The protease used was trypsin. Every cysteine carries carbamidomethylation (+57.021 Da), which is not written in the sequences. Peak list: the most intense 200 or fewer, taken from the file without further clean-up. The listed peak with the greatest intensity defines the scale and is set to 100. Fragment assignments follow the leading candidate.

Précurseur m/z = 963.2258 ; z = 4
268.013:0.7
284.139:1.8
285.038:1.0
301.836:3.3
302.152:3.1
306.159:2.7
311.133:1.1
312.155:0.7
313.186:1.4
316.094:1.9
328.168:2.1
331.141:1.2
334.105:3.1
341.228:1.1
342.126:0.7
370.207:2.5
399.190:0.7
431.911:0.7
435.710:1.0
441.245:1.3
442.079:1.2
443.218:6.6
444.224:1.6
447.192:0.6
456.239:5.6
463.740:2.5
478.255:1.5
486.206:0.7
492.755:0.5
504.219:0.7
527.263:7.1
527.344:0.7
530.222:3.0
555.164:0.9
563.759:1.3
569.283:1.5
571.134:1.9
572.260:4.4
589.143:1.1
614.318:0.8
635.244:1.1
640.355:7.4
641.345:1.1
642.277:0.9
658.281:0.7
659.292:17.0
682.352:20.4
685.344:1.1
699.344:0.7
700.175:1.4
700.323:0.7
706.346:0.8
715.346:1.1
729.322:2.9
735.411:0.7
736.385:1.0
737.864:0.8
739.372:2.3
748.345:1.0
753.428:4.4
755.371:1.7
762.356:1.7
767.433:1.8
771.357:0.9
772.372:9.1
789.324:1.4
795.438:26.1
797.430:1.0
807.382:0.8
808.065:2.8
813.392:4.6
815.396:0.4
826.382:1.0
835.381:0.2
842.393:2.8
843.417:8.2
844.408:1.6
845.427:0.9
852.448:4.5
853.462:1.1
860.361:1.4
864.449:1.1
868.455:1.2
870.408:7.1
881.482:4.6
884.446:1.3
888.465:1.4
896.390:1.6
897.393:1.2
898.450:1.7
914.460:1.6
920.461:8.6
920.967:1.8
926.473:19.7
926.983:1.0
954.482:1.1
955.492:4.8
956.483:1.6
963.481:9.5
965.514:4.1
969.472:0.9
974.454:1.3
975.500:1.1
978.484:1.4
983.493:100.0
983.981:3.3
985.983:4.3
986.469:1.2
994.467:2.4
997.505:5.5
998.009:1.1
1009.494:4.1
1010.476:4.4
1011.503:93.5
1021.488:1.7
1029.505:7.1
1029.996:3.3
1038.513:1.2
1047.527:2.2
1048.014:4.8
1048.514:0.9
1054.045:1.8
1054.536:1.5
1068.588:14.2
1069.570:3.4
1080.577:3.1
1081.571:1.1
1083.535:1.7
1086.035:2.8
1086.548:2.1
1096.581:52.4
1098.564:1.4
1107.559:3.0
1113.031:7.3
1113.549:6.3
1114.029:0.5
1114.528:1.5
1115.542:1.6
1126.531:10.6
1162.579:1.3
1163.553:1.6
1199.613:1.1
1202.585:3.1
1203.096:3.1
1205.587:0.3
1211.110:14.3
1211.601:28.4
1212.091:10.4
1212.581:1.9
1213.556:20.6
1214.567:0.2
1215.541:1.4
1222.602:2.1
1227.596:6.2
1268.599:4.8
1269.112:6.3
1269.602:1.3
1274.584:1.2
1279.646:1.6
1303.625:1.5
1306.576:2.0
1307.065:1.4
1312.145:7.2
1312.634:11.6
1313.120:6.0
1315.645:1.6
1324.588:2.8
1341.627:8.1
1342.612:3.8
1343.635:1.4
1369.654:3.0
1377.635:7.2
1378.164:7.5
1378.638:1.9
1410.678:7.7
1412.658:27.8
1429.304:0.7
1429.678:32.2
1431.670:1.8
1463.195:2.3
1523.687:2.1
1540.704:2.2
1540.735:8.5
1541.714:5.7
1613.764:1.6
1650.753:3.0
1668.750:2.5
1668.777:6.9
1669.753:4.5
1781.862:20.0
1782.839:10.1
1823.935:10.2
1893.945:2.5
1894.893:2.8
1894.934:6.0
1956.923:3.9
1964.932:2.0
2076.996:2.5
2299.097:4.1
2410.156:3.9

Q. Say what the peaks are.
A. 306.159 (y2 +MR); 443.218 (y3 +H); 572.260 (y4 +E); 659.292 (y5 +S); 772.372 (y6 +L); 843.417 (y7 +A); 914.460 (y8 +A); 1011.503 (y9 +P); 1126.531 (y10 +D); 563.759 (y10(2+)); 1213.556 (y11 +S); 1341.627 (y12 +Q); 1412.658 (y13 +A); 1540.704 (y14 +Q); 1668.777 (y15 +Q); 1781.862 (y16 +L); 1894.934 (y17 +I); 1047.527 (y19(2+) +QA); 1113.031 (y20(2+) +M); 1162.579 (y21(2+) +V); 1211.110 (y22(2+) +P); 1268.599 (y23(2+) +D); 1312.145 (y24(2+) +S); 1377.635 (y25(2+) +M); 956.483 (y26(3+) +I); 1222.602 (y33(3+)); 341.228 (b3 +LAR); 682.352 (b6 +DPE); 795.438 (b7 +I); 926.473 (b8 +M); 463.740 (b8(2+)); 983.493 (b9 +G); 1096.581 (b10 +I); 614.318 (b11(2+) +M); 1429.678 (b13 +SD); 715.346 (b13(2+)); 813.392 (b15(2+) +PV); 978.484 (b18(2+) +MQA); 642.277 (y5-NH3); 826.382 (y7-NH3); 994.467 (y9-NH3); 1324.588 (y12-NH3); 1523.687 (y14-NH3); 762.356 (y14-NH3(2+)); 1650.753 (y15-H2O); 2076.996 (y19-NH3); 1038.513 (y19-H2O(2+)); 1202.585 (y22-NH3(2+)); 1303.625 (y24-NH3(2+)); 706.346 (b13-H2O(2+)); 755.371 (b14-NH3(2+)); 870.408 (b16-NH3(2+)); 969.472 (b18-H2O(2+)); 1068.588 (a10); 302.152 (IMG internal); 312.155 (DPV internal); 313.186 (QAI internal); 316.094 (MSD-H2O internal); 328.168 (PVM internal); 331.141 (MQA internal); 334.105 (MSD internal); 342.126 (DPE internal); 370.207 (LQQ internal); 441.245 (LQQA internal); 444.224 (MQAI internal); 447.192 (IMSD internal); 527.263 (PVMQA internal); 1203.096 (y22-NH3(2+)+i); 1211.601 (y22(2+)+i); 1214.567 (y11+i); 1269.112 (y23(2+)+i)

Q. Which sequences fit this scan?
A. {"LARDPEIMGIMSDPVMQAILQQAQSDPAALSEHMR": "99%"}

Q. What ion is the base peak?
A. The peak at m/z 983.493 is b9: the first 9 residues (LARDPEIMG), charge 1+.

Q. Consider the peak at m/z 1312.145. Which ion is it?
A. m/z 1312.145 corresponds to y24(2+), i.e. the last 24 residues (SDPVMQAILQQAQSDPAALSEHMR), charge 2+.

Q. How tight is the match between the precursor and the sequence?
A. m/z (calc) = 963.2243; error = +1.5 ppm.